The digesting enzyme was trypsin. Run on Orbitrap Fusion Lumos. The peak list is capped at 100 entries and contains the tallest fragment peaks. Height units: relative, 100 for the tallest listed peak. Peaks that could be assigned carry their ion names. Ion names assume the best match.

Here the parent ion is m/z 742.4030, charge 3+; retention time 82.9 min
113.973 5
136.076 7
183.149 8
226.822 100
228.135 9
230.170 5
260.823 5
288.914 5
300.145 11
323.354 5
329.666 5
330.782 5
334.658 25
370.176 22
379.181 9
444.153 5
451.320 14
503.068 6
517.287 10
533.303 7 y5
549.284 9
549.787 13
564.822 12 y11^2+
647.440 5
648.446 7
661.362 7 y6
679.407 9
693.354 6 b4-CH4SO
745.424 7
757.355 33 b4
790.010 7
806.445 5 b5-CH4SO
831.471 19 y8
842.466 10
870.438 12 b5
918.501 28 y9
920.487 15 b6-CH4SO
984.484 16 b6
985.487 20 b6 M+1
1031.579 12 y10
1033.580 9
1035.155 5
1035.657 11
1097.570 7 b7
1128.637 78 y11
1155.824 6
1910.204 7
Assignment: [+304.2071]-M[+15.9949]M[+15.9949]SALNLPLSGIQSTLGR (near certain)
PTMs: a TMTpro tag on the N-terminus, oxidation on M1 and oxidation on M2
Elemental formula: C88[13C]7H166N24[15N]2O30S2
Calculated mass: 2224.1880 Da
Mass error: -0.4 ppm
Backbone bonds with an ion: 9 of 17
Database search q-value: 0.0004
Observed mass: 2224.187 Da
Residues whose order the peaks leave open: M1-A4, G11-I12, S14-R18